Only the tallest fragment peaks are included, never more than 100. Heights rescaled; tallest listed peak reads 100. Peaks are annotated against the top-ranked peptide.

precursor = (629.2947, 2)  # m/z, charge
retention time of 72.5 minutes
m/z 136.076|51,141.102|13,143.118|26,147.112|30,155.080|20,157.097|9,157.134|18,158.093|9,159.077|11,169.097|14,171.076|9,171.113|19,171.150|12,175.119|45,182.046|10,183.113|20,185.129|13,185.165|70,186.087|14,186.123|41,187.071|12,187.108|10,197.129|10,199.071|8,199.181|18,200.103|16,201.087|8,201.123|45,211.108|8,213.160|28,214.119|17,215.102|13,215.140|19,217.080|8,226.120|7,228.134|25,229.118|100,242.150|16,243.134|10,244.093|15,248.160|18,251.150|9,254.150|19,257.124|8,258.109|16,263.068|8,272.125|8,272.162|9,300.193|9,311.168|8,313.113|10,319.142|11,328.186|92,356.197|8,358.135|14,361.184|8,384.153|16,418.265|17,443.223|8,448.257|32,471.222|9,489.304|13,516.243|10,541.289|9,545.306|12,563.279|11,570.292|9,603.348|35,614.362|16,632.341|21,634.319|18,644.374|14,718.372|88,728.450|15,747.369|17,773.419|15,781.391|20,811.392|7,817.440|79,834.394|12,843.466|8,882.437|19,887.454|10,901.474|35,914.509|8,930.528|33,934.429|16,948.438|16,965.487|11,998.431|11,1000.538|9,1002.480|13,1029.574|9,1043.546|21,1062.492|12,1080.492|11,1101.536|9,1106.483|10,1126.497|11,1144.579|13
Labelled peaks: y1 at 147.112; a2 at 201.123; b2-H2O at 211.108; b2 at 229.118; y4 at 448.257; y5 at 563.279; y6 at 634.319; y7 at 781.391; y8 at 882.437; y10-H2O at 1126.497
Potential peptides:
#1 IDM(ox)TFADGPFK | high, 99%
Modified residues: oxidation on M3
Molecular formula: C57H84N12O18S
Monoisotopic mass: 1256.5747 Da
Share of listed intensity explained: 16%
Bond coverage: 7 of 10
From protein: Predicted oligoketide cyclase/lipid transport protein (yfjG, Q1LND6)
Measured neutral mass: 1256.575 Da
Residues whose order the peaks leave open: I1-D2, G8-F10
Another precursor seems to contribute: EIAQVGAISANSDASIGER [z=3] - y1 at 175.119; b2 at 243.134; y3 at 361.184; y6 at 632.341; y8 at 834.394; y9 at 948.438

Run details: The analysed material came from Cupriavidus metallidurans CH34. Digest: trypsin. MS instrument: Orbitrap Exploris 480 | fragmentation: HCD.